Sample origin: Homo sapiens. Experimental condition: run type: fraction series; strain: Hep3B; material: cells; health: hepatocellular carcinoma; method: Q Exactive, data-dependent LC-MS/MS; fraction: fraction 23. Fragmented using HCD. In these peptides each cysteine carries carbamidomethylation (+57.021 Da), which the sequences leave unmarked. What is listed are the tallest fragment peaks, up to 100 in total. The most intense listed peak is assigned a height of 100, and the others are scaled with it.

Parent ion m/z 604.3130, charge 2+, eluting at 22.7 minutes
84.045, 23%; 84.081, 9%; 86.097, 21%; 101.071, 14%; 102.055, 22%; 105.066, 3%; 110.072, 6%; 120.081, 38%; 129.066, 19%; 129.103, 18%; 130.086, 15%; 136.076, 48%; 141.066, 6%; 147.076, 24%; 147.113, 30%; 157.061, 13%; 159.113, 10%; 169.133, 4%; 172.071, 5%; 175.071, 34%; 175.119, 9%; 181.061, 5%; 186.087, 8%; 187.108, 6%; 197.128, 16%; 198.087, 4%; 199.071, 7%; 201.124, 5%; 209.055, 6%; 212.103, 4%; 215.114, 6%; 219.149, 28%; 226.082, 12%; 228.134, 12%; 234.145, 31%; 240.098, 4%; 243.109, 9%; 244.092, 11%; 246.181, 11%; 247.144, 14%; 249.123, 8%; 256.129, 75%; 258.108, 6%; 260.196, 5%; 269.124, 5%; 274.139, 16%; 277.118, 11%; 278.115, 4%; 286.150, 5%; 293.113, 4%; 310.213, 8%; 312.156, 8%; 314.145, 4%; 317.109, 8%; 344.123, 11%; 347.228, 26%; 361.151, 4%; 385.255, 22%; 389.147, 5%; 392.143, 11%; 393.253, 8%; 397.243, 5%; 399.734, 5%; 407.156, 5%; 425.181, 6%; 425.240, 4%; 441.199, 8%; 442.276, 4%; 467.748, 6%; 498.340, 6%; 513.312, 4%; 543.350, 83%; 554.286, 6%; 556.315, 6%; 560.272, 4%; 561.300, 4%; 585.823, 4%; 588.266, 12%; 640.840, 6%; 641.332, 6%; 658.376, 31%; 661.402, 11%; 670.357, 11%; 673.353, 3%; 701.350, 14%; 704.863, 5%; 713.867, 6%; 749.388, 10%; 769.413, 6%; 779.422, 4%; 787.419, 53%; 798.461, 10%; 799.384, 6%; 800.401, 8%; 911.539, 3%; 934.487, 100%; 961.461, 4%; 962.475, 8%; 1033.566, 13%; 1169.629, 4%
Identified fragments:
84.045,imm. E-H2O
84.081,imm. K-NH3
86.097,imm. L/I
102.055,imm. E
120.081,imm. F
129.103,y1-H2O
130.086,y1-NH3
147.076,a2
147.113,y1
157.061,b2-H2O
159.113,int SV-CO
169.133,int PV-CO
175.071,b2
187.108,int SV
197.128,int PV
201.124,int IS
219.149,int VF-CO
234.145,y2
247.144,int VF
249.123,int FE-CO
256.129,b3-H2O
274.139,b3
277.118,int FE
310.213,int PVI
312.156,int DPV
347.228,y3
392.143,int FED
397.243,int PVIS
425.240,int DPVI
441.199,int EDPV
467.748,y8++
543.350,y5
658.376,y6
769.413,y7-H2O
787.419,y7
934.487,y8
Possible identities:
  SSVFEDPVISK, 99%
Formula: C54H86N12O19
Matched intensity: 62%
Bonds covered: 8 of 10
Protein match: Small ribosomal subunit protein uS7m (MRPS7, Q9Y2R9)
Protein positions: 83-93
Organism: Homo sapiens
Precursor neutral mass: 1206.611 Da